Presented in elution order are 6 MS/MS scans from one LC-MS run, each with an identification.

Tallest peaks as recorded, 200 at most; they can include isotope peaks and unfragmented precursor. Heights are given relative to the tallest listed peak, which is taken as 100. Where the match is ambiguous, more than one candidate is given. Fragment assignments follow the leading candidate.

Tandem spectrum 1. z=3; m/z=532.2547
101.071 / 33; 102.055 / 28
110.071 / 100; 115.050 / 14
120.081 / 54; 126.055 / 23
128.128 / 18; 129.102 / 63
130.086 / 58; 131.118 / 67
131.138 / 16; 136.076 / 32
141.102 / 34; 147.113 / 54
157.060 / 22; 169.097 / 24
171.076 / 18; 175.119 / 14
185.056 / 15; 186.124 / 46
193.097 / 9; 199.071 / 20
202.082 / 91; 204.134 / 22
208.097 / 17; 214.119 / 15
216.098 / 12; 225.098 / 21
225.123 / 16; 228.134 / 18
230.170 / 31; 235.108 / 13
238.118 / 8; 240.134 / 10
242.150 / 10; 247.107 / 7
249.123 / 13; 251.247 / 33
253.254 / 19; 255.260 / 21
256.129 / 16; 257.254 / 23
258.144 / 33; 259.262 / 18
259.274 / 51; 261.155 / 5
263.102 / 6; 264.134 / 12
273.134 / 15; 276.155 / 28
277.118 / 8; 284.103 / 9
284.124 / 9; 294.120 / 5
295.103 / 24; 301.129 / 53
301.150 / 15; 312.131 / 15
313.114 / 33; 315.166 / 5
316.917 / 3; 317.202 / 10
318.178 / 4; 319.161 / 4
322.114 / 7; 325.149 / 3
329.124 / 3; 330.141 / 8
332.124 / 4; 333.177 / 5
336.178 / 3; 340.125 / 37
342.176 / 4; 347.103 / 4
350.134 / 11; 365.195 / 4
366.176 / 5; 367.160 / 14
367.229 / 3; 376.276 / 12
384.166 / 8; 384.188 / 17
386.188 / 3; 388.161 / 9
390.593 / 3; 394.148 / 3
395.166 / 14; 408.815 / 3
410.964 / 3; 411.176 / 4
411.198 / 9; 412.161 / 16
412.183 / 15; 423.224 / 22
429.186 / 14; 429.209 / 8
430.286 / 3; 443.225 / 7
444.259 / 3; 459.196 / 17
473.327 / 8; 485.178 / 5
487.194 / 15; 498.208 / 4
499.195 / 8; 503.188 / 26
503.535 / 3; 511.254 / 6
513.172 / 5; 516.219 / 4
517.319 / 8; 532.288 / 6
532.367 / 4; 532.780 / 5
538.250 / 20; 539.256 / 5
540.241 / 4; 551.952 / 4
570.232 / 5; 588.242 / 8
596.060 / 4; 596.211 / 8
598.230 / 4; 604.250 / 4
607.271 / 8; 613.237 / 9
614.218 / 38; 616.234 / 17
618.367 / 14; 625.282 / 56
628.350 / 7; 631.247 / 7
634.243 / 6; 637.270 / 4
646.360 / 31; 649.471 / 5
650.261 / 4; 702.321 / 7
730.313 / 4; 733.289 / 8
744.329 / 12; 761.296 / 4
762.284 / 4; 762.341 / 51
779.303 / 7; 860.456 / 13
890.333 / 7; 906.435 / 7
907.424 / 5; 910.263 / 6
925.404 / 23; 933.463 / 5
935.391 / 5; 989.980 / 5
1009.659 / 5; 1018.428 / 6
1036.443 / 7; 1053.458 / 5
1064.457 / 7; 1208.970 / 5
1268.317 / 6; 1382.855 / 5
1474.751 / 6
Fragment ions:
147.113  y1 +K
276.155  y2 +E
423.224  y3 +F
538.250  y4 +D
625.282  y5 +S
762.341  y6 +H
925.404  y7 +Y
1053.458  y8 +Q
242.150  b2 +IQ
443.225  b4 +SN
129.102  y1-H2O
130.086  y1-NH3
258.144  y2-H2O
607.271  y5-H2O
744.329  y6-H2O
1036.443  y8-NH3
225.123  b2-NH3
301.150  internal SNV
312.131  internal QSN-H2O
322.114  internal HSD-H2O
330.141  internal QSN
332.124  internal SDF-H2O
340.125  internal HSD
342.176  internal NVQ
350.134  internal SDF
388.161  internal YHS
429.186  internal QYH
429.209  internal QSNV
487.194  internal HSDF
503.188  internal YHSD
516.219  internal QYHS
101.071  imm. Q
102.055  imm. E
110.071  imm. H
120.081  imm. F
136.076  imm. Y
539.256  y4 isotope
Top hit: IQSNVQYHSDFEK (confident, 99%)
Calculated monoisotopic mass: 1593.7423 Da | Bonds covered: 10 of 12 | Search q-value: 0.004 | Order taken from the database: I1-Q2, S3-N4

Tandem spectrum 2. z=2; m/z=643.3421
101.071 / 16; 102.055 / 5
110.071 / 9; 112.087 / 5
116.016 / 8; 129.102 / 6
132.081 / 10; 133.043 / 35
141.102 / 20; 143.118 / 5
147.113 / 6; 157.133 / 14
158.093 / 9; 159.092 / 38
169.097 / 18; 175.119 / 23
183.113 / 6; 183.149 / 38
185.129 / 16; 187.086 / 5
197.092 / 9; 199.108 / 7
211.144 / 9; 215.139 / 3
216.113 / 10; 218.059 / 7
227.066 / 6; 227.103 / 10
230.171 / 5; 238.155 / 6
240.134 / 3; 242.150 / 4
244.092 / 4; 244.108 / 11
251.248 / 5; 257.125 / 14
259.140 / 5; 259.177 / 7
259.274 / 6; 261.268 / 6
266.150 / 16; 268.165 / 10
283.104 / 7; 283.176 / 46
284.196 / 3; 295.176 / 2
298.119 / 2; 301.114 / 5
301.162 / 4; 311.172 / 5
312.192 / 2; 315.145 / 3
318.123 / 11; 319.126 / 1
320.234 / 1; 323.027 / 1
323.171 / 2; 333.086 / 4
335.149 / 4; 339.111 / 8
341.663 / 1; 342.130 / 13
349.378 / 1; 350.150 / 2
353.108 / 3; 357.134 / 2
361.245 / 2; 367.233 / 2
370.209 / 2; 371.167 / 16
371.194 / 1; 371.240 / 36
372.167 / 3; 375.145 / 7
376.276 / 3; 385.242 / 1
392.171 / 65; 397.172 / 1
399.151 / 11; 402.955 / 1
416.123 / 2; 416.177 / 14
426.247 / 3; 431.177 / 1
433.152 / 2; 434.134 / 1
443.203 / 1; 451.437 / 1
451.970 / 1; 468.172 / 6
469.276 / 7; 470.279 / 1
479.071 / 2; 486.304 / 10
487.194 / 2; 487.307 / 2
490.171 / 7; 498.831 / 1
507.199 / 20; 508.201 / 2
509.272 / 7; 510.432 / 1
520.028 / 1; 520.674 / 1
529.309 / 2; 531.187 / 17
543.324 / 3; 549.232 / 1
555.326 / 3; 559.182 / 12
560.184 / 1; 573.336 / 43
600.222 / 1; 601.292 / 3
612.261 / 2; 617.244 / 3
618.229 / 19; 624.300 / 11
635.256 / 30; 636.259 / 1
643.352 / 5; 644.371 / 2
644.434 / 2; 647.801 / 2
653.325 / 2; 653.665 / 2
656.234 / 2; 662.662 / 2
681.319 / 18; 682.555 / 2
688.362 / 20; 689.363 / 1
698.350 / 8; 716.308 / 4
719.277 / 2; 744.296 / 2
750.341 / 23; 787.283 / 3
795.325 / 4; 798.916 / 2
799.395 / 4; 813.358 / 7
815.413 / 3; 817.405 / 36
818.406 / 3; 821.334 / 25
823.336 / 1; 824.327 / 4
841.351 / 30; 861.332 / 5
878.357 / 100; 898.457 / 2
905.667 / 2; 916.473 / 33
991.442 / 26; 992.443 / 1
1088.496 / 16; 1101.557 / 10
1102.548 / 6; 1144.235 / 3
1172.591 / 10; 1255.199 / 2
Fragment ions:
175.119  y1 +R
486.304  y4 +PLT
573.336  y5 +S
688.362  y6 +D
817.405  y7 +E
916.473  y8 +V
1101.557  y10 +GQ
1172.591  y11 +A
185.129  b2 +LA
242.150  b3 +G
370.209  b4 +Q
469.276  b5 +V
158.093  y1-NH3
259.140  y2-NH3
371.240  y3-H2O
555.326  y5-H2O
799.395  y7-H2O
898.457  y8-H2O
157.133  a2
257.125  internal AGQ
312.192  internal PLT
431.177  internal VEDS
101.071  imm. Q
102.055  imm. E
112.087  imm. R-NH3
470.279  b5 isotope
487.307  y4 isotope
689.363  y6 isotope
818.406  y7 isotope
Top hit: LAGQVEDSPLTR (confident, 99%)
Calculated monoisotopic mass: 1284.6674 Da | Bonds covered: 9 of 11 | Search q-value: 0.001 | Order taken from the database: P9-T11

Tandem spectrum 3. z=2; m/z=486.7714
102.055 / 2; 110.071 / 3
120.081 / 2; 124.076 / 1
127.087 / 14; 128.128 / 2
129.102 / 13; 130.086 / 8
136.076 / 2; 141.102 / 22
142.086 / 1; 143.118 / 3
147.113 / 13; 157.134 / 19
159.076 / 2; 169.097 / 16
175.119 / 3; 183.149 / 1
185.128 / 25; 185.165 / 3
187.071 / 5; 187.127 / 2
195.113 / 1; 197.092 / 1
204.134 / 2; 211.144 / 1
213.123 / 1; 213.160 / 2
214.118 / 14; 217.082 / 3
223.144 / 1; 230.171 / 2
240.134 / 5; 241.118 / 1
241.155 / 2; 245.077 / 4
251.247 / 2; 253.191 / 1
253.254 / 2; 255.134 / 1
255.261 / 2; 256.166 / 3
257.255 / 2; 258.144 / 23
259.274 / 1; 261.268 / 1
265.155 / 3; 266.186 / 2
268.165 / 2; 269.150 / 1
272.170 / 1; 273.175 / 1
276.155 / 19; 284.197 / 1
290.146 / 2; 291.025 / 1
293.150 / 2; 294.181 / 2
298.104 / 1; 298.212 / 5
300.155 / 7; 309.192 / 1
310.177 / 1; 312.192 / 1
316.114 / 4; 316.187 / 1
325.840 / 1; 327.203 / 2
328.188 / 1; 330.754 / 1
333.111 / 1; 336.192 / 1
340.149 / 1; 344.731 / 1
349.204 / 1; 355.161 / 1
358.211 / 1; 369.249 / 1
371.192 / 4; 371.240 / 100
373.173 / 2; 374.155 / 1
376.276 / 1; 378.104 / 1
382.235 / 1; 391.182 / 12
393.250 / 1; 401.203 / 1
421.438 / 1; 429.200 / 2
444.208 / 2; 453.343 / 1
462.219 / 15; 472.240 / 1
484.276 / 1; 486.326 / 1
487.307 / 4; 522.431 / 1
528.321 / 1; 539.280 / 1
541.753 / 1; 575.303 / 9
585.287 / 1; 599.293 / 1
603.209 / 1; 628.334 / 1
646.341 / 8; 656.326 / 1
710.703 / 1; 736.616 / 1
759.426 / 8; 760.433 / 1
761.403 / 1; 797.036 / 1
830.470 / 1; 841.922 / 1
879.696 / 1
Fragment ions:
147.113  y1 +K
276.155  y2 +E
391.182  y3 +D
462.219  y4 +A
575.303  y5 +L
646.341  y6 +A
759.426  y7 +L
214.118  b2 +NV
327.203  b3 +L
129.102  y1-H2O
130.086  y1-NH3
258.144  y2-H2O
373.173  y3-H2O
374.155  y3-NH3
444.208  y4-H2O
628.334  y6-H2O
197.092  b2-NH3
309.192  b3-H2O
310.177  b3-NH3
256.166  internal ALA
284.197  internal VLA
298.104  internal ADE-H2O
298.212  internal LAL
300.155  internal LAD
316.114  internal ADE
369.249  internal LALA
371.192  internal ALAD
429.200  internal LADE
102.055  imm. E
760.433  y7 isotope
Top hit: NVLALADEK (confident, 99%)
Calculated monoisotopic mass: 971.5288 Da | Bonds covered: 7 of 8 | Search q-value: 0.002 | Order taken from the database: N1-V2

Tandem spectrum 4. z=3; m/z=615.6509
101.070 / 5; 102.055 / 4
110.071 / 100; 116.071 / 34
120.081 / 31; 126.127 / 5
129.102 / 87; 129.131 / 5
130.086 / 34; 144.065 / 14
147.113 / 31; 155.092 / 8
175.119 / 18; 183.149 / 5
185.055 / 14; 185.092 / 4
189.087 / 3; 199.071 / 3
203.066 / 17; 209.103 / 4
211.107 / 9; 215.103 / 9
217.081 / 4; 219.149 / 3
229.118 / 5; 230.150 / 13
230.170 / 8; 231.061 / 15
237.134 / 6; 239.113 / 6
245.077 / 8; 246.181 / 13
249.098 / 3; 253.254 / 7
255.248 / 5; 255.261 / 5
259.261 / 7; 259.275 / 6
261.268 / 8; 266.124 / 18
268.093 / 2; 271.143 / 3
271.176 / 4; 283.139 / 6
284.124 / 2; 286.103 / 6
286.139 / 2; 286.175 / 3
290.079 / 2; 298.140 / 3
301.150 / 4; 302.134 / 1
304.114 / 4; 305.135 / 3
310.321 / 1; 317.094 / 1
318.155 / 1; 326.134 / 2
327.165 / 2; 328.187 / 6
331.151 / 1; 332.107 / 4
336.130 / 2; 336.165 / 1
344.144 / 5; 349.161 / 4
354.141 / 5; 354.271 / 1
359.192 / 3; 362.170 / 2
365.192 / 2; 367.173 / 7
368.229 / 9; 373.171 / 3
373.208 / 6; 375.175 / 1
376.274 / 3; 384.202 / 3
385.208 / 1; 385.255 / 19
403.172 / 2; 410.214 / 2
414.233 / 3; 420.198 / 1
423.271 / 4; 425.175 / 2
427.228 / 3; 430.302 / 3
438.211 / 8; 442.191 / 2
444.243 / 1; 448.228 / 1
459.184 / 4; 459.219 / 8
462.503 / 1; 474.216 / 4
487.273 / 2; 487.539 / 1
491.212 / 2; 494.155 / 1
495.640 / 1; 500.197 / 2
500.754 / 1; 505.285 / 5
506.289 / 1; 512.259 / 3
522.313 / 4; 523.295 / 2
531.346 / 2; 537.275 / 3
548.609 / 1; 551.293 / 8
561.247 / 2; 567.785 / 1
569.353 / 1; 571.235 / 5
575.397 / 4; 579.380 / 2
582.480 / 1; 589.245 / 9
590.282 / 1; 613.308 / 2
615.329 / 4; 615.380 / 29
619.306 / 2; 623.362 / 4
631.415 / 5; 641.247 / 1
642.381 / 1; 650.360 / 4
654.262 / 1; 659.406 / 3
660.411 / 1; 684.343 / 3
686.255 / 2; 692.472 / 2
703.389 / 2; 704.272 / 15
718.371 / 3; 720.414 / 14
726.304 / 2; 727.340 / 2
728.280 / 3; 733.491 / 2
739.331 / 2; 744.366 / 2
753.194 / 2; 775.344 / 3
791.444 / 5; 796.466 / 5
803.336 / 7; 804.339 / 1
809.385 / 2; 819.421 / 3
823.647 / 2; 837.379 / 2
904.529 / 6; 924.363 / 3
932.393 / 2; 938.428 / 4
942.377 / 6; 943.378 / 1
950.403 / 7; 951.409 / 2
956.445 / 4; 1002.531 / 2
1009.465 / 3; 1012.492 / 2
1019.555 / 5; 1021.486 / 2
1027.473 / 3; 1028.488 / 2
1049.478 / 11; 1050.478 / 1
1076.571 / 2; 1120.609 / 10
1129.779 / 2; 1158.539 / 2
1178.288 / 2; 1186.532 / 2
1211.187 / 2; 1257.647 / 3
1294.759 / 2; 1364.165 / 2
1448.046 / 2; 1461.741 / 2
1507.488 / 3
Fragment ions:
147.113  y1 +K
246.181  y2 +V
430.302  y4 +AI
531.346  y5 +T
659.406  y6 +Q
796.466  y7 +H
505.285  y13 3+
231.061  b2 +DD
332.107  b3 +T
589.245  b5 +KE
704.272  b6 +D
803.336  b7 +V
950.403  b8 +F
1049.478  b9 +V
1186.532  b10 +H
129.102  y1-H2O
130.086  y1-NH3
642.381  y6-NH3
442.191  b4-H2O
571.235  b5-H2O
686.255  b6-H2O
932.393  b8-H2O
203.066  a2
304.114  a3
561.247  a5
775.344  a7
1021.486  a9
1158.539  a10
283.139  internal QTA-H2O
286.175  internal TAI
301.150  internal QTA
326.134  internal EDV-H2O
344.144  internal EDV
349.161  internal HQT-H2O
359.192  internal TKE
362.170  internal DVF
365.192  internal VHQ
367.173  internal HQT
373.171  internal KED
384.202  internal FVH
414.233  internal QTAI
438.211  internal HQTA
474.216  internal DTKE
491.212  internal EDVF
512.259  internal FVHQ
101.070  imm. Q
102.055  imm. E
110.071  imm. H
120.081  imm. F
385.208  internal FVH isotope
660.411  y6 isotope
804.339  b7 isotope
951.409  b8 isotope
1050.478  b9 isotope
Top hit: DDTKEDVFVHQTAIVK (confident, 99%)
Calculated monoisotopic mass: 1843.9316 Da | Bonds covered: 12 of 15 | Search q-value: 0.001 | Order taken from the database: K4-E5, A13-I14

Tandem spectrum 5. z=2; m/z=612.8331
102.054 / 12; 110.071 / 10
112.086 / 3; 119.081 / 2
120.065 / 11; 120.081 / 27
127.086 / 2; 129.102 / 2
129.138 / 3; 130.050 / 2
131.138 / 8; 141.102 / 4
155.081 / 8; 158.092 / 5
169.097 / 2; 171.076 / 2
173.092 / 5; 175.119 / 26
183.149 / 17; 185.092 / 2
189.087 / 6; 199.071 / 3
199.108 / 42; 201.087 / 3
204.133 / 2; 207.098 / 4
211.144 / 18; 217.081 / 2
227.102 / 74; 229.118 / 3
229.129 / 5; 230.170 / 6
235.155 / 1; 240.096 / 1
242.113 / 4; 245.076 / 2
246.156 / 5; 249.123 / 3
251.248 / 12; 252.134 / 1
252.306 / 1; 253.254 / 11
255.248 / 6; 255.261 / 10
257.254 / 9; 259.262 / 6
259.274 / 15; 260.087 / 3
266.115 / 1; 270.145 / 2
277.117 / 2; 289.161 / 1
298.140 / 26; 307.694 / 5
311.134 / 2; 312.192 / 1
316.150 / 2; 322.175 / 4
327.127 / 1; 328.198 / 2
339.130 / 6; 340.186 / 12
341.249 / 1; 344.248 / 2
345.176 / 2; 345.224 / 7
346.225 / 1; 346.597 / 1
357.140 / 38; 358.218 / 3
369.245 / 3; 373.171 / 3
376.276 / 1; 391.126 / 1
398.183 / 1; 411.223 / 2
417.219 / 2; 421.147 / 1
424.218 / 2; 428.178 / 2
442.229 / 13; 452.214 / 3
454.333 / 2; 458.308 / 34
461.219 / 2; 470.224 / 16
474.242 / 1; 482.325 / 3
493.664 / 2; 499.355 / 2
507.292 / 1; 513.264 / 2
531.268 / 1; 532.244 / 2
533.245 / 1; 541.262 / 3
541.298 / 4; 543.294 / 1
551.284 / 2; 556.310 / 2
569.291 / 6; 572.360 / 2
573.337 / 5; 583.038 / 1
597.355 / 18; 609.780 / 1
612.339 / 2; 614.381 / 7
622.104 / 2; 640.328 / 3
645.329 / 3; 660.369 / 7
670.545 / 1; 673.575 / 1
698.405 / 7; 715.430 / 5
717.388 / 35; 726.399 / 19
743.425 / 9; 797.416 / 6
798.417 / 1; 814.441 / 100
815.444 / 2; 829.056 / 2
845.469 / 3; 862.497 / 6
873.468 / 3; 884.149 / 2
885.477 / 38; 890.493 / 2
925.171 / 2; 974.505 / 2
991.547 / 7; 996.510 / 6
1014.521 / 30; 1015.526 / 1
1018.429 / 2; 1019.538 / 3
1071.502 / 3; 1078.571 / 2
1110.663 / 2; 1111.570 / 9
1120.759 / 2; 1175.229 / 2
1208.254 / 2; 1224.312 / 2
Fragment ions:
175.119  y1 +R
246.156  y2 +A
345.224  y3 +V
458.308  y4 +I
573.337  y5 +D
660.369  y6 +S
717.388  y7 +G
814.441  y8 +P
885.477  y9 +A
1014.521  y10 +E
1111.570  y11 +P
211.144  b2 +LP
340.186  b3 +E
411.223  b4 +A
158.092  y1-NH3
229.129  y2-NH3
328.198  y3-NH3
556.310  y5-NH3
797.416  y8-NH3
996.510  y10-H2O
322.175  b3-H2O
183.149  a2
312.192  a3
242.113  internal PGS
260.087  internal GSD
298.140  internal PEA
316.150  internal SDI
357.140  internal PGSD
373.171  internal GSDI
452.214  internal PEAPG
470.224  internal PGSDI
569.291  internal PGSDIV
102.054  imm. E
112.086  imm. R-NH3
346.225  y3 isotope
798.417  y8-NH3 isotope
815.444  y8 isotope
1015.526  y10 isotope
Top hit: LPEAPGSDIVAR (confident, 99%)
Calculated monoisotopic mass: 1223.6510 Da | Bonds covered: 11 of 11 | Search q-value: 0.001 | Order taken from the database: none

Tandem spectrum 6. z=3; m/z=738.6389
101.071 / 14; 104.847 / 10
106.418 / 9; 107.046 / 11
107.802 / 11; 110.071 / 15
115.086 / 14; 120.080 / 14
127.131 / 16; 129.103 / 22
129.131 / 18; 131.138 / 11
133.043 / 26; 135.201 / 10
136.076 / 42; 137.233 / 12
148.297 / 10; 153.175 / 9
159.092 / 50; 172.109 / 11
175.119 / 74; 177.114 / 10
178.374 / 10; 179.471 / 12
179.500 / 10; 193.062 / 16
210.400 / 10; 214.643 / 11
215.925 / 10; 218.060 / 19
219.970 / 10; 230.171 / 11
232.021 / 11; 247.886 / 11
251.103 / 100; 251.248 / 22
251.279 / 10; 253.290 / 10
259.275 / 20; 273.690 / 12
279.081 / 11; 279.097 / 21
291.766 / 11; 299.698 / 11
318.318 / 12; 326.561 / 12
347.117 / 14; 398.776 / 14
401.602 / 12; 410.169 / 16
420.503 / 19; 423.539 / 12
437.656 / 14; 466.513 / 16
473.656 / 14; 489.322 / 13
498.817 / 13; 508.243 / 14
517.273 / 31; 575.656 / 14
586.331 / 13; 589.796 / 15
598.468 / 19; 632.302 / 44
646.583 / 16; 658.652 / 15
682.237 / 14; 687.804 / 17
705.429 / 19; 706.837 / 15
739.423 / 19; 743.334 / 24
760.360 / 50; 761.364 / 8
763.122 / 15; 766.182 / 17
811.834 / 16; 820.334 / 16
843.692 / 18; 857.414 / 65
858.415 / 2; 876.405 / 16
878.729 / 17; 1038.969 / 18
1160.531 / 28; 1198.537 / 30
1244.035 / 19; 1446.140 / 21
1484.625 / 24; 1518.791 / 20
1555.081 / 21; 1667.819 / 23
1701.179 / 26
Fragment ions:
175.119  y1 +R
517.273  y4 +NID
632.302  y5 +D
760.360  y6 +Q
857.414  y7 +P
508.243  y9 2+ +GT
279.097  b2 +DY
682.237  b5 +GC[Carbamidomethyl]W
743.334  y6-NH3
1198.537  y12-H2O
251.103  a2
101.071  imm. Q
133.043  imm. C(cam)
136.076  imm. Y
159.092  imm. W
761.364  y6 isotope
858.415  y7 isotope
Top hit: DYGC[Carbamidomethyl]WC[Carbamidomethyl]GVGGSGTPQDNIDR (probable, 90%)
Calculated monoisotopic mass: 2212.8902 Da | Bonds covered: 8 of 19 | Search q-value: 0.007 | Order taken from the database: D1-Y2, G3-W5, C6-S11, G12-T13, N17-D19

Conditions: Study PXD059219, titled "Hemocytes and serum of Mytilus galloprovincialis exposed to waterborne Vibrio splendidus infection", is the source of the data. Organism(s): Mytilus galloprovincialis. Mediterranean mussels were challenged with waterborne Vibrio splendidus for 24 hours and hemolymph proteomes were compared with unchallenged controls. Hemocytes and serum were analysed separately, each as a TMT 10-plex of 5 control and 5 infected pools, fractionated into 8 high-pH fractions. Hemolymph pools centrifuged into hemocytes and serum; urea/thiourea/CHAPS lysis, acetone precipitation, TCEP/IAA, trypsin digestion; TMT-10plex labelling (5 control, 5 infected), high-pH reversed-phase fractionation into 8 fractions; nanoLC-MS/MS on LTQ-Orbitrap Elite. Recorded for this sample: run type: fraction series; material: hemocytes; tmt mix: 5 control and 5 Vibrio splendidus infected pools; fraction: high pH fraction 1. The protease here was trypsin. MS/MS acquired on LTQ Orbitrap Elite.